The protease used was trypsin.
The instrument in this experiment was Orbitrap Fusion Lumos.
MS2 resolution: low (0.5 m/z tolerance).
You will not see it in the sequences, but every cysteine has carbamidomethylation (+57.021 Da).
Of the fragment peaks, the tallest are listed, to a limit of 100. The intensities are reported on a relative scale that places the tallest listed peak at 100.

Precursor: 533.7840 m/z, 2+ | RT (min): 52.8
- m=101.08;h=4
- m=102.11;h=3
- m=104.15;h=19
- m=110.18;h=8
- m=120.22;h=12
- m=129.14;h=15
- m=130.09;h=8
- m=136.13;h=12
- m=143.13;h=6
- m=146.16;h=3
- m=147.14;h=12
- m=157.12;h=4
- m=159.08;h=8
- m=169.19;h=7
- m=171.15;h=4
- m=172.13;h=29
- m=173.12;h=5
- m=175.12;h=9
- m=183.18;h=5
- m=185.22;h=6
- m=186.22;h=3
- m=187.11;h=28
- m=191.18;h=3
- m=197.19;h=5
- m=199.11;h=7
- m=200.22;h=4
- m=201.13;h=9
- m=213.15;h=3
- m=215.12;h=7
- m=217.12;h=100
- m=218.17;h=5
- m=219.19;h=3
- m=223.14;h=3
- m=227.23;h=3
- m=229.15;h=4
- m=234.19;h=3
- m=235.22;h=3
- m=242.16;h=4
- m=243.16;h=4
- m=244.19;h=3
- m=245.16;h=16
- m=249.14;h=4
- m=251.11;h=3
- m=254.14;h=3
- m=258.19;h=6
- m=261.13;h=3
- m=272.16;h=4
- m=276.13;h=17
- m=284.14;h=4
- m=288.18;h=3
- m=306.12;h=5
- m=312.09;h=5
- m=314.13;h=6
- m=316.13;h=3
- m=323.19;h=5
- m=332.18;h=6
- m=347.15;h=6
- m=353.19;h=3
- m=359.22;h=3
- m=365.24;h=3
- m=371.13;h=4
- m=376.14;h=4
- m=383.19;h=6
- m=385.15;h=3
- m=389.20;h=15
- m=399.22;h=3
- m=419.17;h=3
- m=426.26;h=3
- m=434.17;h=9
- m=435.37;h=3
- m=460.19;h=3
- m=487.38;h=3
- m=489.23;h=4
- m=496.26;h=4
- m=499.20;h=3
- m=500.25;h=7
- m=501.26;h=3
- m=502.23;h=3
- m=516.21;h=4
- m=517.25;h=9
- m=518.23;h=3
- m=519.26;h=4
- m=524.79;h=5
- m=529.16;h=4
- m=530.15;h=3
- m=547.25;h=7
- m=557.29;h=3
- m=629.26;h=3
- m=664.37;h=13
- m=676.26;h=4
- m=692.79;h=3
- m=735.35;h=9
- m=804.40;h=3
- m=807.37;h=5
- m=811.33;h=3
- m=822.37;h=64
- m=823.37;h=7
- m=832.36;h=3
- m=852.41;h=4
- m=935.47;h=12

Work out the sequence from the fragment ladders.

Precursor m/z 533.7840 at 2+ works out to 1065.553 Da neutral mass.

The y ladder begins at 19.018 (water plus a proton) and is read from the C-terminus:
y1 147.14: +128.12 = K/Q
y2 276.13: +128.99 = E
y3 389.20: +113.07 = L/I
y4 517.25: +128.05 = K/Q
y5 664.37: +147.12 = F
y6 735.35: +70.98 = A
y7 822.37: +87.02 = S
y8 935.47: +113.10 = L/I
Delta mass, final y ion to intact peptide (MH+): 131.09 = M

b ladder, read from the N-terminal end, beginning with a proton (1.007):
b2 245.16: +244.15 = a gap consistent with D + E, or F + P, or L/I + M, or M(+15.99) + P
b3 332.18: +87.02 = S

Sequence matched: MLSAFQLEK (theoretical mass 1065.553 Da). Caveat: nothing in these steps tells L from I or K from Q.

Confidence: 0.99
Assigned peaks:
217.12: a2
822.37: y7
276.13: y2
245.16: b2
129.14: y1-H2O
389.20: y3
664.37: y5
147.14: y1
120.22: immonium F
935.47: y8
735.35: y6
517.25: y4
500.25: y4-NH3
823.37: y7 13C
332.18: b3
314.13: b3-H2O
518.23: y4 13C
804.40: y7-H2O
385.15: b4-H2O